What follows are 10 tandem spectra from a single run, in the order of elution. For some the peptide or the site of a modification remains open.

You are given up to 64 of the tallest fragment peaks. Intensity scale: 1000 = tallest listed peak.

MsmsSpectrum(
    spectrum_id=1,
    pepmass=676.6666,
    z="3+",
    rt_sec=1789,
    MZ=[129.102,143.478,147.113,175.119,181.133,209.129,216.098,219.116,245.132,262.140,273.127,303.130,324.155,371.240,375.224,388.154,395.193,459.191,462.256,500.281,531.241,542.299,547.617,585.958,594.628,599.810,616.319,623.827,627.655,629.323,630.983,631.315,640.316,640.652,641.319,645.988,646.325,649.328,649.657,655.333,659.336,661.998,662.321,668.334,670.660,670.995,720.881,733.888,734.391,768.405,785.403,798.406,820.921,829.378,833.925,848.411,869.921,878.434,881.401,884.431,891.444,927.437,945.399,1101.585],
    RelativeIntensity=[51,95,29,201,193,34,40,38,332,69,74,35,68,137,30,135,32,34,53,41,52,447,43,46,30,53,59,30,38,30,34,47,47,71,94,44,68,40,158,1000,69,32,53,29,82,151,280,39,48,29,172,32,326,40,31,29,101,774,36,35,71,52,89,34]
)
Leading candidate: (ac)-MVDAEKNDANIREEPVR
Posterior probability: 0.80
Assigned peaks: {"y15^2": 878.434, "y9^2": 542.299, "a2": 245.132, "y14^2": 820.921, "y12^2": 720.881, "y1": 175.119, "y13^2": 785.403, "precursor-NH3^3": 670.995, "y3": 371.240, "b3": 388.154, "y15-NH3^2": 869.921, "b8": 945.399, "precursor-H2O^3": 670.660, "b2": 273.127, "y10^2": 599.810, "b16^2": 927.437, "y15^3": 585.958, "y14^3": 547.617, "y4": 500.281, "b14^2": 829.378, "b4": 459.191, "y5": 629.323, "y6-NH3": 768.405}

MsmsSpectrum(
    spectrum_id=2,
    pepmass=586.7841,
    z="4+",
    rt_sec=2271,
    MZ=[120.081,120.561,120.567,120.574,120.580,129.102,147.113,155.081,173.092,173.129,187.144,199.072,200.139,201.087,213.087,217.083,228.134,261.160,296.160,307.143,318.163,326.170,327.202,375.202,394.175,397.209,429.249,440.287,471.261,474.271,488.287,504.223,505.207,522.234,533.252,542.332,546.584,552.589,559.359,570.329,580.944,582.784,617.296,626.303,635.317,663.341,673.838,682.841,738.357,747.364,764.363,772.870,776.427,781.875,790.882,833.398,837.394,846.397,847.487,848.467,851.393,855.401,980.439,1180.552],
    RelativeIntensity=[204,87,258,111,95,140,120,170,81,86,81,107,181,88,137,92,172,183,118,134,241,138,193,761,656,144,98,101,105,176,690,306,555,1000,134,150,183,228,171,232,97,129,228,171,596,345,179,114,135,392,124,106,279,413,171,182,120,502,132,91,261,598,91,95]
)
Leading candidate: (ac)-GTIANDKGEHVSIESEIQSC(cam)K
Posterior probability: 0.80
Assigned peaks: {"y4": 522.234, "y3": 394.175, "b16^2": 855.401, "y5": 635.317, "y4-NH3": 505.207, "b16-H2O^2": 846.397, "b15-H2O^2": 781.875, "b14^2": 747.364, "y4-H2O": 504.223, "y7": 851.393, "y5^2": 318.163, "b13-H2O^2": 673.838, "b12^2": 626.303, "b15^2": 790.882, "y1-H2O": 129.102, "b14-H2O^2": 738.357, "b10^2": 533.252, "y2": 307.143, "b11^2": 582.784, "y6": 764.363, "y1": 147.113, "b3-H2O": 296.160, "b13^2": 682.841, "internal-ES-H2O": 199.072, "y10": 1180.552, "internal-ES": 217.083, "y8": 980.439, "b2": 201.087, "a2": 173.092}

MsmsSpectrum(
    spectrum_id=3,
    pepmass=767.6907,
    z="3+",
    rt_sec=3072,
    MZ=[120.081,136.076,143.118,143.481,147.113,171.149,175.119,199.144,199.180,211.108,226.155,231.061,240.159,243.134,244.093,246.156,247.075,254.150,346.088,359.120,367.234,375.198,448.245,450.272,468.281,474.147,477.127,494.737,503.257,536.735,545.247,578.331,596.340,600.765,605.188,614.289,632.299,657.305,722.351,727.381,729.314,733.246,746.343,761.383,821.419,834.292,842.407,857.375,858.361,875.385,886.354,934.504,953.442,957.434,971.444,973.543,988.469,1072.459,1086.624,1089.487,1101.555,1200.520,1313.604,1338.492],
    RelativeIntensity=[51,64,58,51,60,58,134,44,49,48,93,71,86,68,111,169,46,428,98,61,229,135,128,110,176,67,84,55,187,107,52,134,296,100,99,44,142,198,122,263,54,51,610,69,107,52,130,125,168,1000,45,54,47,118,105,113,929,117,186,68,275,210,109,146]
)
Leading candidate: (+26)-VQLTQMDDDQLLENEQEAR
Posterior probability: 0.85
Cleavages seen: 17 of 18
Assigned peaks: {"y7": 875.385, "y8": 988.469, "y6": 746.343, "b2": 254.150, "b5": 596.340, "y9": 1101.555, "b6": 727.381, "b3": 367.234, "b10": 1200.520, "y4": 503.257, "b4": 468.281, "y2": 246.156, "y7-NH3": 858.361, "y5": 632.299, "y3": 375.198, "b5-H2O": 578.331, "y1": 175.119, "b7": 842.407, "y7-H2O": 857.375, "b8": 957.434, "b9": 1072.459, "internal-DQ": 244.093, "b4-H2O": 450.272, "b11": 1313.604, "y8-NH3": 971.444, "internal-DDD": 346.088, "a2": 226.155, "internal-MDDD": 477.127, "internal-DD": 231.061, "internal-LE": 243.134, "internal-DDDQ": 474.147, "internal-DDQ": 359.120, "y8^2": 494.737, "y6-NH3": 729.314, "internal-MD": 247.075, "y5-H2O": 614.289}

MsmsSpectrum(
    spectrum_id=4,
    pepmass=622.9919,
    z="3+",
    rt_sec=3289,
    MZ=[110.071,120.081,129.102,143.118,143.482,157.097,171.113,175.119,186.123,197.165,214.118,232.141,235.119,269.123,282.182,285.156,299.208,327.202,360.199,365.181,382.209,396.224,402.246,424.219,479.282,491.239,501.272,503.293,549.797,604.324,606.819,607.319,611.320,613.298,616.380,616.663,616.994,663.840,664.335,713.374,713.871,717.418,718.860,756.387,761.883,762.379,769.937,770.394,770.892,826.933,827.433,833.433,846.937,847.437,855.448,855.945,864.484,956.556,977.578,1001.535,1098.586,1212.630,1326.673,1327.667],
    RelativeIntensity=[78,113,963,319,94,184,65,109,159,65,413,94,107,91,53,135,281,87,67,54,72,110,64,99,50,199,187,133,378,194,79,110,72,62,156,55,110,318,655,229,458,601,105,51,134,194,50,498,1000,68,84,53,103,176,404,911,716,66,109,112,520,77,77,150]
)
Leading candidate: GVGLN(deam)VNNPHFLIMQGR
Posterior probability: 0.60
Next best: GVGLNVN(deam)NPHFLIMQGR (confidence 0.30)
Localization is not certain.
Assigned peaks (first sequence): {"y13^2": 770.892, "a2": 129.102, "y15^2": 855.945, "y7": 864.484, "y9": 1098.586, "b3": 214.118, "y9^2": 549.797, "internal-GL-CO": 143.118, "y11^2": 663.840, "a4": 299.208, "y12^2": 713.374, "y4": 491.239, "y13-NH3^2": 762.379, "y5": 604.324, "y8^2": 501.272, "b2": 157.097, "b16^2 13C": 847.437, "a3": 186.123, "immonium F": 120.081, "y8": 1001.535, "y10^2 13C": 607.319, "precursor-H2O^3": 616.994, "y1": 175.119, "internal-PH": 235.119, "b16^2": 846.937, "b5-H2O": 424.219, "y2": 232.141, "b4": 327.202, "y14^2": 827.433, "y10^2": 606.819, "immonium H": 110.071, "y10": 1212.630, "y11": 1326.673, "y3": 360.199, "internal-GL": 171.113}

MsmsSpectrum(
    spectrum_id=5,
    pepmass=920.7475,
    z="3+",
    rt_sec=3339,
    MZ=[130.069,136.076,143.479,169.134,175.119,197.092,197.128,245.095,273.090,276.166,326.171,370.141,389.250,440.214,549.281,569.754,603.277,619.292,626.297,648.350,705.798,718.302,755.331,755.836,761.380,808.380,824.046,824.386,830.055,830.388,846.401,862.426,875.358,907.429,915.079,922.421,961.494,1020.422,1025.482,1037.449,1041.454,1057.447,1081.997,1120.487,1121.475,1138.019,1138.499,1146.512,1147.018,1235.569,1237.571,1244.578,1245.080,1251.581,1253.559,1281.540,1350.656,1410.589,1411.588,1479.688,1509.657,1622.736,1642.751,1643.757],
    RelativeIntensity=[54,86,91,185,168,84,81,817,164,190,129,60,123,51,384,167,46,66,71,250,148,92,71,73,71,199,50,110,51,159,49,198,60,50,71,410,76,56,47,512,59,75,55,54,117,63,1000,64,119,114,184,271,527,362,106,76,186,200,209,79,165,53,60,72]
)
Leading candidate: (+26)-DMPVENYDKYEVLTDNC(cam)VC(cam)ITR
Posterior probability: 0.65
Assigned peaks: {"y9": 1138.499, "a2": 245.095, "y20^2 13C": 1245.080, "y8": 1037.449, "y7": 922.421, "y4": 549.281, "y10": 1251.581, "y20^2": 1244.578, "y5": 648.350, "b11 13C": 1411.588, "b11": 1410.589, "y6": 808.380, "y2": 276.166, "y11": 1350.656, "internal-PV-CO": 169.134, "y1": 175.119, "y9^2": 569.754, "b12": 1509.657, "b2": 273.090, "b11^2": 705.798, "internal-PVE": 326.171, "y3": 389.250, "y18^2 13C": 1147.018, "y9-NH3": 1121.475, "y20-H2O^2": 1235.569, "a10": 1253.559, "internal-PVENYD": 718.302, "immonium Y": 136.076, "internal-PV": 197.128, "y12": 1479.688, "b10": 1281.540, "b12^2 13C": 755.836, "y13 13C": 1643.757, "y10^2": 626.297, "b12^2": 755.331, "precursor-NH3^3": 915.079, "y18^2": 1146.512, "b3": 370.141, "b7": 875.358, "y13": 1642.751, "y8-NH3": 1020.422, "y17^2": 1081.997, "y9-H2O": 1120.487, "b13": 1622.736, "internal-PVEN": 440.214, "y20^3": 830.055, "internal-PVENY": 603.277}

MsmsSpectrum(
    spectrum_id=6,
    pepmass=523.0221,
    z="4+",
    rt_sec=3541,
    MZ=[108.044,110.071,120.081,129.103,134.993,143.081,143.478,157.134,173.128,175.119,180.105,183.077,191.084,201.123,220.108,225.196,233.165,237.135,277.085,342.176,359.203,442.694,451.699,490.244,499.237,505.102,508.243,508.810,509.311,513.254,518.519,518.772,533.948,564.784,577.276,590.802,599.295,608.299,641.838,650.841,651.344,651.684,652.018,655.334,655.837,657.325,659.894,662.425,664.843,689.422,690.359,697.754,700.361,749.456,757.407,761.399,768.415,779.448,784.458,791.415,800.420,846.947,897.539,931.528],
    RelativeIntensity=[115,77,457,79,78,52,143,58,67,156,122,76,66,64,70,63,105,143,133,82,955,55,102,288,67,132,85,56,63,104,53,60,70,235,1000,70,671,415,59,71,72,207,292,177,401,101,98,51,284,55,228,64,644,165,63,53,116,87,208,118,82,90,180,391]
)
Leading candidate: VHIN(-nh3)GC(cam)HTLLSLALSMPSR
Posterior probability: 0.70
Assigned peaks: {"y5": 577.276, "y3": 359.203, "b11-H2O^2": 599.295, "b13^2": 700.361, "b11^2": 608.299, "b12-H2O^2": 655.837, "y4": 490.244, "b12^2": 664.843, "b10^2": 564.784, "y6": 690.359, "y1": 175.119, "b2": 237.135, "y3^2": 180.105, "b15-H2O^2": 791.415, "b8^2": 451.699, "b9^2": 508.243, "b15^2": 800.420, "y3-NH3": 342.176, "immonium H": 110.071, "b15^3": 533.948, "b9-H2O^2": 499.237, "internal-LS-CO": 173.128, "internal-LS": 201.123, "precursor-H2O^4 13C": 518.772, "b8-H2O^2": 442.694, "precursor-H2O^4": 518.519, "y7": 761.399}

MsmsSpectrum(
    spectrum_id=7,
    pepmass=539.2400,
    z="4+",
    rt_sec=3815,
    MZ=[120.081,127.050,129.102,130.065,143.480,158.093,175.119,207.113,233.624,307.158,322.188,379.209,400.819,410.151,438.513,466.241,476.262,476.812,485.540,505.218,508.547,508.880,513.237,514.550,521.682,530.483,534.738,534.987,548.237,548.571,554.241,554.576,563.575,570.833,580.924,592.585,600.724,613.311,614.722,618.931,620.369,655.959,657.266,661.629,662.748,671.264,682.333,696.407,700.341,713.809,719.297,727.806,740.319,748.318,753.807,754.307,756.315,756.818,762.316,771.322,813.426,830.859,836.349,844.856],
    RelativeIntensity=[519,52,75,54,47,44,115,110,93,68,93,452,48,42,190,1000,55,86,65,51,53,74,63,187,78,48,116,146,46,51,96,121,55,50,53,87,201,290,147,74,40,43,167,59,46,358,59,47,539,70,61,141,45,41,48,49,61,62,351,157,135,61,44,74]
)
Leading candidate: GNKDSDC(cam)LNWLLSFSGFR plus a calcium ion in place of two protons (+37.947 Da), site not determined
Posterior probability: 0.90
Assigned peaks: {"y4": 466.241, "y6": 700.341, "immonium F": 120.081, "y3": 379.209, "b11^2": 671.264, "b13-H2O^2": 762.316, "y5": 613.311, "b13^2": 771.322, "b10^2": 614.722, "precursor-NH3^4": 534.987, "b12^2": 727.806, "y7": 813.426, "precursor-H2O^4": 534.738, "y1": 175.119, "y2": 322.188, "y4^2": 233.624, "b9^2": 521.682, "b14^2": 844.856, "y5^2": 307.158, "b12-NH3^2": 719.297, "y16^3": 661.629, "y6-H2O": 682.333, "b11-NH3^2": 662.748, "y1-NH3": 158.093, "b14-NH3^2": 836.349}

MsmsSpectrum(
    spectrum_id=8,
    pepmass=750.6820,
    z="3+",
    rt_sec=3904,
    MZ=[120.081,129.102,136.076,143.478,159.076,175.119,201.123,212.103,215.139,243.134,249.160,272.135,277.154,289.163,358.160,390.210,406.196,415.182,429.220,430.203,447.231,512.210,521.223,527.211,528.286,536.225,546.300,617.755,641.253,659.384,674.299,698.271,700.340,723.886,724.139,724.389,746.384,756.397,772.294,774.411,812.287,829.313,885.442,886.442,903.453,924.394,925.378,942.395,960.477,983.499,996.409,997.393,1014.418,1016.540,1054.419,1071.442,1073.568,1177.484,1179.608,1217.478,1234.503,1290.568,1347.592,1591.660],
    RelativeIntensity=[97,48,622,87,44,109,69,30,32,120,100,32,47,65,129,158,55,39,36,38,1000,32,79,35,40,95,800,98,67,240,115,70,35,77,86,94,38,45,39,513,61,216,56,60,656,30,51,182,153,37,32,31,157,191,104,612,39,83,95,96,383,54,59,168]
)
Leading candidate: NPNE(cam)EGMLEYIEDIVGTNR
Posterior probability: 0.65
Assigned peaks: {"y4": 447.231, "y5": 546.300, "y8": 903.453, "immonium Y": 136.076, "b9": 1071.442, "y7": 774.411, "b10": 1234.503, "y6": 659.384, "b7": 829.313, "y9": 1016.540, "b8": 942.395, "b13": 1591.660, "y3": 390.210, "internal-IED": 358.160, "internal-LE": 243.134, "y1": 175.119, "b9-NH3": 1054.419, "internal-YI-CO": 249.160, "b10-NH3": 1217.478, "y10": 1179.608, "internal-YIED": 521.223, "b6": 698.271, "b5": 641.253, "y2": 289.163, "b7-NH3": 812.287, "y8-H2O 13C": 886.442, "b11": 1347.592, "y8-H2O": 885.442, "internal-LEY": 406.196, "b8-NH3": 925.378, "internal-YI": 277.154, "y7-H2O": 756.397, "internal-GT": 159.076, "y5-H2O": 528.286, "y4-NH3": 430.203, "y4-H2O": 429.220, "internal-PNE(cam)E": 527.211, "b4": 512.210, "y2-NH3": 272.135, "internal-LE-CO": 215.139, "b2": 212.103, "b8-H2O": 924.394}

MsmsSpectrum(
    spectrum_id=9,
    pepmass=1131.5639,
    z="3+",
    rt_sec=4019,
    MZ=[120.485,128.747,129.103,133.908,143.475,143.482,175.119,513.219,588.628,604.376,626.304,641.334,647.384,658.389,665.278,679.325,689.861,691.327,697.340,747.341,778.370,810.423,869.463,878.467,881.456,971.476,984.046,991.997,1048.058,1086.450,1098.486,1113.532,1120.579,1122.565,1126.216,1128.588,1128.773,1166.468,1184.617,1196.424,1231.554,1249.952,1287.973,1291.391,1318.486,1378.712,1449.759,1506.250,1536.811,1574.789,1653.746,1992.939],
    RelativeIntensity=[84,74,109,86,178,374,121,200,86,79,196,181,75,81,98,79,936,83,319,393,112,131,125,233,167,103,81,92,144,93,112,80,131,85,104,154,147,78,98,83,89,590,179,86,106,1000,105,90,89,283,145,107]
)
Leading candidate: (+26)-ELEDIALAADEVAELM(ox)TSAPPPQLVGPSAEMR
Posterior probability: 0.35
Assigned peaks: {"y13": 1378.712, "y13^2": 689.861, "y7": 747.341, "b6": 697.340, "b4": 513.219, "b5": 626.304, "y12^2": 641.334, "b8": 881.456, "b7": 810.423, "y1": 175.119, "y14": 1449.759, "y11": 1184.617, "b6-H2O": 679.325}

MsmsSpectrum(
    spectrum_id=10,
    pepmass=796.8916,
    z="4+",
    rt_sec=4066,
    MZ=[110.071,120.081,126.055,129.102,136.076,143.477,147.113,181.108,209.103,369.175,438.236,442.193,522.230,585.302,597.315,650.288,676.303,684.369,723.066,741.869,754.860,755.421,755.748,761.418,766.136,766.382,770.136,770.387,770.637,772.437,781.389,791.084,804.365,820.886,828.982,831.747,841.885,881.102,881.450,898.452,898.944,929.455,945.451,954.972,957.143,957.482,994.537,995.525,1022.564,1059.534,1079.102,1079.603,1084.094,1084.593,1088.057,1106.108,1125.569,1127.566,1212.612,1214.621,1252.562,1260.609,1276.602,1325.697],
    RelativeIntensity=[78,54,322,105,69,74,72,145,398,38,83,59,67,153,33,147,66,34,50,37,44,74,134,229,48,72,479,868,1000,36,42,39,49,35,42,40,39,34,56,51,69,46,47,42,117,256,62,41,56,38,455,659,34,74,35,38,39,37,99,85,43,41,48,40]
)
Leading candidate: HAPTDQPGVDAYK(carb)QMLISM(ox)LMNVFYQK
Posterior probability: 0.60
Next best: HAPTDQPGVDAYK(carb)QMLISMLM(ox)NVFYQK (confidence 0.20)
Localization is not certain.
Assigned peaks (first sequence): {"b2": 209.103, "y4": 585.302, "b6": 650.288, "a2": 181.108, "y1-H2O": 129.102, "y10-CH4SO": 1212.612, "y3": 438.236, "immonium H": 110.071, "y1": 147.113, "immonium Y": 136.076, "b5": 522.230, "internal-PTDQ": 442.193, "y14^2": 881.450, "immonium F": 120.081, "b8": 804.365, "y10": 1276.602, "y7": 929.455, "b12": 1252.562, "b17^2": 954.972, "y6-NH3": 781.389, "y11-CH4SO": 1325.697, "b15^2": 841.885, "y9-CH4SO": 1125.569, "internal-PGVD": 369.175, "y5": 684.369}

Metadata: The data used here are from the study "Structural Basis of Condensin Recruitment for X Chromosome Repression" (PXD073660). The analysed material came from Caenorhabditis elegans. Sample conditions: treatment: BS3 cross-linking; dose: 0.5 mM BS3; extract: in-gel trypsin digest of cross-linked bands. The proteins were cleaved with trypsin. For these measurements the instrument was Orbitrap Ascend.